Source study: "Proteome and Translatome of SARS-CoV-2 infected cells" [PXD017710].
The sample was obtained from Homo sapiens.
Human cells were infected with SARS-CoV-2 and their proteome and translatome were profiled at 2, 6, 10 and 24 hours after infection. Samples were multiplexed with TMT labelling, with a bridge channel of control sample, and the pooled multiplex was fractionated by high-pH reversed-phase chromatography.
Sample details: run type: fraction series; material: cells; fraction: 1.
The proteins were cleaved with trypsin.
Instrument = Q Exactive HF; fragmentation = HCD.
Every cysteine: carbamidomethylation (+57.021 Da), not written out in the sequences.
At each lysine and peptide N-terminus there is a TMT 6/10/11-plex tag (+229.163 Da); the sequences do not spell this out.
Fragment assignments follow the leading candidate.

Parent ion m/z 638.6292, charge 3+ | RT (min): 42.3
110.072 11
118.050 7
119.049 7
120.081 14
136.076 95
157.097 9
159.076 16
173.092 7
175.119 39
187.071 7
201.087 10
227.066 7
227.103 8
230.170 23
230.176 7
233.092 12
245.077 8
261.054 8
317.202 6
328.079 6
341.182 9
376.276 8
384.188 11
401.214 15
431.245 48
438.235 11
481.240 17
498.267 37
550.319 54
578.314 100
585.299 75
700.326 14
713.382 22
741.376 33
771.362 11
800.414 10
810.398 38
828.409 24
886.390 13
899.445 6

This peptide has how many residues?
It has 16 residues.

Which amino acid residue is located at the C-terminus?
Residue: arginine (R).

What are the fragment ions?
175.119 [y1] | 401.214 [y3] | 498.267 [y4] | 585.299 [y5] | 700.326 [y6] | 771.362 [y7] | 886.390 [y8] | 317.202 [b1] | 431.245 [b3] | 578.314 [b4] | 741.376 [b5] | 828.409 [b6] | 899.445 [b7] | 384.188 [y3-NH3] | 481.240 [y4-NH3] | 810.398 [b6-H2O] | 550.319 [a4] | 713.382 [a5] | 800.414 [a6] | 159.076 [internal-SA] | 173.092 [internal-AE-CO] | 187.071 [internal-DA] | 201.087 [internal-AE] | 227.066 [internal-ED-H2O] | 227.103 [internal-PE] | 245.077 [internal-ED] | 120.081 [immonium F] | 136.076 [immonium Y] | 230.170 [whole tag]

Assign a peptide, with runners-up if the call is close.
SGGFYSAEDADSPPER (confidence 0.99)

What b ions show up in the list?
b1, b3, b4, b5, b6 and b7.

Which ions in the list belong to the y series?
y1, y3, y4, y5, y6, y7 and y8.

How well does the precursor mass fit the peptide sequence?
Computed m/z 638.6287, giving +0.8 ppm error.